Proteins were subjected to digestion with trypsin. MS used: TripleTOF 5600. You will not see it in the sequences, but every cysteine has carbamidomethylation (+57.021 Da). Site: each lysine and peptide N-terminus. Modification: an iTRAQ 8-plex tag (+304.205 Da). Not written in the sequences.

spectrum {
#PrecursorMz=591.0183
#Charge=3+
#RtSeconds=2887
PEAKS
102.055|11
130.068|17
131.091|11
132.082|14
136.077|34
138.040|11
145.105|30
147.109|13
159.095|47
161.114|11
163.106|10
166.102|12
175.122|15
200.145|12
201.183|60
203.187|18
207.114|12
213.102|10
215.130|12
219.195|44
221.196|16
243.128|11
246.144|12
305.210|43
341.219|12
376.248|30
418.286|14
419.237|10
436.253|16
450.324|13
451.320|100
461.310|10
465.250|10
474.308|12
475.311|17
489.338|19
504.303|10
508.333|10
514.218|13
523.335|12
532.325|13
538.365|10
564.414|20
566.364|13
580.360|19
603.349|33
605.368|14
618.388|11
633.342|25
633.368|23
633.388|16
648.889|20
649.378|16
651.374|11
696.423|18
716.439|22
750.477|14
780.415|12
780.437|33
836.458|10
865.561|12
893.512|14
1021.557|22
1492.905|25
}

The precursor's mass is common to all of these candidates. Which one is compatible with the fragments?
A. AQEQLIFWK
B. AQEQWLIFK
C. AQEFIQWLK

Chosen: C (AQEFIQWLK).

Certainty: 0.99
Fragment annotation:
102.055: imm. E
305.210: tag ion
376.248: b1
451.320: y1
504.303: b2
633.342: b3
750.477: y3
780.415: b4
893.512: b5
1021.557: b6